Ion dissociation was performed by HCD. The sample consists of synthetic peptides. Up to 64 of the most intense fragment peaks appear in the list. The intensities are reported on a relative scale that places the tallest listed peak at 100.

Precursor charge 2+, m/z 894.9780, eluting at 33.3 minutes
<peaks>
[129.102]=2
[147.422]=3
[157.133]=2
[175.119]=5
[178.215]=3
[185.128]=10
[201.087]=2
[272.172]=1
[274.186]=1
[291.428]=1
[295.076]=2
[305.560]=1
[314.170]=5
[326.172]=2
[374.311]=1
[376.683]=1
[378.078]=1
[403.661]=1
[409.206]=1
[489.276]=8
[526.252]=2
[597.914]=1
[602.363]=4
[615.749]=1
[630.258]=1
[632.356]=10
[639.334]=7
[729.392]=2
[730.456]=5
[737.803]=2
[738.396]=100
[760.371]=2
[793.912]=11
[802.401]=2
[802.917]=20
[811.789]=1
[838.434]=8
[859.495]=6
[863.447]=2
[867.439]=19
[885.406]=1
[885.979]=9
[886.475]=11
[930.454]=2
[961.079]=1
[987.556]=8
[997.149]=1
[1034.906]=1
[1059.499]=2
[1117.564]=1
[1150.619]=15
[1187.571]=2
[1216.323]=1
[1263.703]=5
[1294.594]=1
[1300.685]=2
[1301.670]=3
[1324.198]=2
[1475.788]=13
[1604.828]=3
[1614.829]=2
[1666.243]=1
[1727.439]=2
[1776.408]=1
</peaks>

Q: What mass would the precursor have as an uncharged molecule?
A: 1787.941 Da = 2 × (m/z − 1.00728).

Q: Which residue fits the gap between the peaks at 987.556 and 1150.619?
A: The separation is 163.063, consistent with tyrosine (Y) at residue mass 163.063.

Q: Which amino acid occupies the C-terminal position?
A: It is arginine (R).

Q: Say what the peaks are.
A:
m/z 175.119: y(1)
m/z 274.186: y(2)
m/z 489.276: y(4)
m/z 602.363: y(5)
m/z 730.456: y(6)
m/z 859.495: y(7)
m/z 987.556: y(8)
m/z 1150.619: y(9)
m/z 1263.703: y(10)
m/z 632.356: y(10)++
m/z 1475.788: y(12)
m/z 738.396: y(12)++
m/z 1604.828: y(13)
m/z 802.917: y(13)++
m/z 838.434: y(14)++
m/z 185.128: b(2)
m/z 314.170: b(3)
m/z 526.252: b(5)
m/z 639.334: b(6)
m/z 802.401: b(7)
m/z 930.454: b(8)
m/z 1059.499: b(9)
m/z 1300.685: b(11)
m/z 1614.829: b(14)
m/z 729.392: y(12)-H2O++
m/z 793.912: y(13)-H2O++
m/z 157.133: a(2)
m/z 885.979: prec-H2O++
m/z 201.087: int. AE
m/z 326.172: int. PDI
m/z 886.475: prec-H2O++ iso1

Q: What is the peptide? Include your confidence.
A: LAEPDIYQEKLSQVR
Confidence in the match: secure
Next best: nothing close

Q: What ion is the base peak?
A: m/z 738.396, ion y(12)++, the last 12 residues (PDIYQEKLSQVR), charge 2+.

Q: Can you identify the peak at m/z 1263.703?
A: The peak at m/z 1263.703 belongs to y(10), i.e. the last 10 residues (IYQEKLSQVR), charge 1+.

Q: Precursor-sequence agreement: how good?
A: Computed m/z 894.9782, giving -0.2 ppm error.